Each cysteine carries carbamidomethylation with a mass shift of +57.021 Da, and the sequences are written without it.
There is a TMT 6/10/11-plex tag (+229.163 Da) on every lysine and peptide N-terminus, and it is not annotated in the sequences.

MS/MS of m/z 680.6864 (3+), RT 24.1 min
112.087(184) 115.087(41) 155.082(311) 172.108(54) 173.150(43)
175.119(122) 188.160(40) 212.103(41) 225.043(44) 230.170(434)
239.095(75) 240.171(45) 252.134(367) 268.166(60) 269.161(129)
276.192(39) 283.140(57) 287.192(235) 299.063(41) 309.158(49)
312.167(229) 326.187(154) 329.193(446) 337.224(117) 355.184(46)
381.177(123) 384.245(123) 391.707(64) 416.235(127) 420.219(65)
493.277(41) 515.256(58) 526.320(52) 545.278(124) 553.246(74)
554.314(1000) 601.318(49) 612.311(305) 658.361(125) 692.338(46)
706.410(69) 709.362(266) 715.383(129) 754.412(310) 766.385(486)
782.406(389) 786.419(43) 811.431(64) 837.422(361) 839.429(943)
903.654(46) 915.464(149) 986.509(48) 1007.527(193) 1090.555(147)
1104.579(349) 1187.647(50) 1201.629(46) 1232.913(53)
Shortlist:
* GPP[+15.9949]GPMGPPGLAGPPGEPGR, 0.95
Modifications: oxidation on P3
Formula: C87[13C]4H143N24[15N]O26S
Share of listed intensity explained: 80%
Cleavages seen: 15 of 19
Precursor neutral mass: 2039.037 Da
Residues the ladder does not order: P3-G4, P5-M6, G16-E17, P18-G19
Peak annotations: immonium R-NH3 = 112.087, int GP = 155.082, y1 = 175.119, cleaved tag = 230.170, int GPP = 252.134, int PGL = 268.166, b1 = 287.192, int GPPG = 309.158, y3-NH3 = 312.167, y3 = 329.193, y7(2+) = 355.184, int PPGE = 381.177, b2 = 384.245, int PPGLAG = 493.277, y5 = 515.256, a4 = 526.320, int PP[+15.9949]GPMG = 553.246, b4 = 554.314, y13(2+) = 601.318, y6 = 612.311, y7-NH3 = 692.338, y7 = 709.362, a6 = 754.412, y8 = 766.385, b6 = 782.406, a7 = 811.431, y9 = 837.422, b7 = 839.429, y11 = 1007.527, b10 = 1090.555, y12 = 1104.579, y13 = 1201.629

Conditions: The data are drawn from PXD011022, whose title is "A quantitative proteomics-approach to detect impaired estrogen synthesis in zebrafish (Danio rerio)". Sample species: Danio rerio. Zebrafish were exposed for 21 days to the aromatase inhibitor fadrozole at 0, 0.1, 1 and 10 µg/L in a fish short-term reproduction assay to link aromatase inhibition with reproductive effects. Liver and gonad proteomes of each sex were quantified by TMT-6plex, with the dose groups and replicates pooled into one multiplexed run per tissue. Experimental condition: material: testis; time: 21 days exposure. Protein cleavage by trypsin. Data acquired on Q Exactive.